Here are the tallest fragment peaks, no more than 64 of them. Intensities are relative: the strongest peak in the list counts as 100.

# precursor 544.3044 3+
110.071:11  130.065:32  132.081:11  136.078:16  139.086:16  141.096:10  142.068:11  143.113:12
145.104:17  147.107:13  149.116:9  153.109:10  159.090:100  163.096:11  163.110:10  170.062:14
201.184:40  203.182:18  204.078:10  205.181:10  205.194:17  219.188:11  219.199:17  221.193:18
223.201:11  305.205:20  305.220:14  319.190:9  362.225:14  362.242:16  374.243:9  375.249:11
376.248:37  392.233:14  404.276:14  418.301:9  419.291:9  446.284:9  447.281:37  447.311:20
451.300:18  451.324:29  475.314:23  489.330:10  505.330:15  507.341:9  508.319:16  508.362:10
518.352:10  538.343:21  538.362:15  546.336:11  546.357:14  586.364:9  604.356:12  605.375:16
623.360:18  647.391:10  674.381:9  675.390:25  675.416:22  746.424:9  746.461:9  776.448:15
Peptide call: (+304.21)-AAVEWFDGK(+304.21) [weak]; (+304.21)-AAIDWFDGK(+304.21) [weak]
The fragments do not clearly separate these candidates.
Fragment matches, assuming the first: {"W immonium": 159.090, "b1": 376.248, "a2": 419.291, "b2": 447.281, "y1": 451.324, "a3": 518.352, "b3": 546.357, "y3": 623.360, "b4": 675.390}

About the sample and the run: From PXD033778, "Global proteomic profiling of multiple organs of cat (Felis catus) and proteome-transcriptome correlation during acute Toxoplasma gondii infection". Sample organism: Felis catus. The peptides result from digestion with trypsin. The measurements were made on TripleTOF 5600.